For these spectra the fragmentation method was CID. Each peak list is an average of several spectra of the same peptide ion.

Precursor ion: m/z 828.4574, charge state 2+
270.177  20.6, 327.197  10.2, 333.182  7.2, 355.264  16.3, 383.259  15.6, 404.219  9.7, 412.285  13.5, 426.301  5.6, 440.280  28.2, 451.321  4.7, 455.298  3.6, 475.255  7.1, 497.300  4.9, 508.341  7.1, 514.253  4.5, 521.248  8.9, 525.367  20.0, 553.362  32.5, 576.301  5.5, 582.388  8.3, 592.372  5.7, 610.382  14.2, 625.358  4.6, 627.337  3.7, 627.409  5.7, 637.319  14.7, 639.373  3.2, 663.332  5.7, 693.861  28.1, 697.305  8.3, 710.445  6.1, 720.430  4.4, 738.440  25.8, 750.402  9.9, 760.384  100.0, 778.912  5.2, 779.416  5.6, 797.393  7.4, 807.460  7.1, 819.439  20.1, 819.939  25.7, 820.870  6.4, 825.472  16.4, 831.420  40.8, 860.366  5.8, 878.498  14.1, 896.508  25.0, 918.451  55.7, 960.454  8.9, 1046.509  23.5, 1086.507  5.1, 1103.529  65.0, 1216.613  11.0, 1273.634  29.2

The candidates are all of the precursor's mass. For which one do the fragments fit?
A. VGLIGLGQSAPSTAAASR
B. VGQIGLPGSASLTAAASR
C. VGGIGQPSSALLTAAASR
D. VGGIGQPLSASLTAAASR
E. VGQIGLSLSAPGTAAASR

VGLIGLGQSAPSTAAASR, listed as A.

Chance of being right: 99%
What each peak is:
270.18  b3
333.18  y3
355.26  a4
383.26  b4
404.22  y4
412.29  a5
440.28  b5
475.26  y5
525.37  a6
553.36  b6
576.30  y6
582.39  a7
592.37  b7-H2O
610.38  b7
637.32  y14++
663.33  y7
693.86  y15++
710.45  a8
720.43  b8-H2O
738.44  b8
750.40  y16++
760.38  y8
778.91  y17++
779.42  y17++ isotope
807.46  b9-H2O
819.44  precursor-H2O++
819.94  precursor-NH3++
825.47  b9
831.42  y9
878.50  b10-H2O
896.51  b10
918.45  y10
1046.51  y11
1086.51  y12-NH3
1103.53  y12
1216.61  y13
1273.63  y14